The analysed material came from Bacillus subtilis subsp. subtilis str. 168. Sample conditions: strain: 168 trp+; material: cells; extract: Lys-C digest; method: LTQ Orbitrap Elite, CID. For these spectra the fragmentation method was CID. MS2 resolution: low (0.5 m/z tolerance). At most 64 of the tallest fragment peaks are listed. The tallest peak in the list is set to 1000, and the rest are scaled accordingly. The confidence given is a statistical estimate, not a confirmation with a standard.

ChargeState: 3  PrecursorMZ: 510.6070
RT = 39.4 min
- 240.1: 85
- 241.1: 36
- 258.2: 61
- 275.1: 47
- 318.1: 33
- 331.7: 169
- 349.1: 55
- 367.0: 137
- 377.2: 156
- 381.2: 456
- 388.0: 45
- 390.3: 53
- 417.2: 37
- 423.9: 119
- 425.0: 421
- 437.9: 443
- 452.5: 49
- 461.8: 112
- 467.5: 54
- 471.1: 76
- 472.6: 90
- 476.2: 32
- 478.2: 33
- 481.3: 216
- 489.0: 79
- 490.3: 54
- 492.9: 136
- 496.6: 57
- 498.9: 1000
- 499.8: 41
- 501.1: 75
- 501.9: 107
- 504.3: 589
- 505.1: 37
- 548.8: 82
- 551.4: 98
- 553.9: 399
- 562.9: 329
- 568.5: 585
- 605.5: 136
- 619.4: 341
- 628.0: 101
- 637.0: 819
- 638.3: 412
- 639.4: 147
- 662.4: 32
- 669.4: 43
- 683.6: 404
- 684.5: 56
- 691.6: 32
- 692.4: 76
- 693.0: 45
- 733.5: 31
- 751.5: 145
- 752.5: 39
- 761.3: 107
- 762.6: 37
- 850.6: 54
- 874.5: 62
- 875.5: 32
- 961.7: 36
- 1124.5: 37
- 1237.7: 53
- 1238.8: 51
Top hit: EQHERVLSYIQK
Confidence: firm, 99%
Modified residues: none | Molecular formula: C67H108N20O21 | Mass error: -0.4 ppm | Explained intensity: 59% | Source protein: Putative aldehyde dehydrogenase DhaS (dhaS, O34660) | Protein positions: 346-357 | Observed mass: 1528.799 Da | Residues the ladder does not order: E1-Q2, E4-R5, Y9-I10, Q11-K12
Identified fragments: 637.0 = y10²⁺ | 568.5 = y9²⁺ | 381.2 = b6-H2O²⁺ | 437.9 = b7-H2O²⁺ | 425.0 = y10³⁺ | 638.3 = y5 | 683.6 = b11-H2O²⁺ | 619.4 = b10-H2O²⁺ | 562.9 = b9-H2O²⁺ | 481.3 = b8-H2O²⁺ | 331.7 = b5-H2O²⁺ | 377.2 = b3-H2O | 639.4 = y5+i | 751.5 = y6 | 367.0 = a3 or y6-H2O²⁺ | 761.3 = b6-H2O | 628.0 = y10-H2O²⁺ or b10²⁺ | 551.4 = y4 | 240.1 = b2-H2O | 874.5 = b7-H2O | 850.6 = y7 | 490.3 = b8²⁺ | 390.3 = b6²⁺ | 275.1 = y2 | 752.5 = y6+i | 662.4 = b5-H2O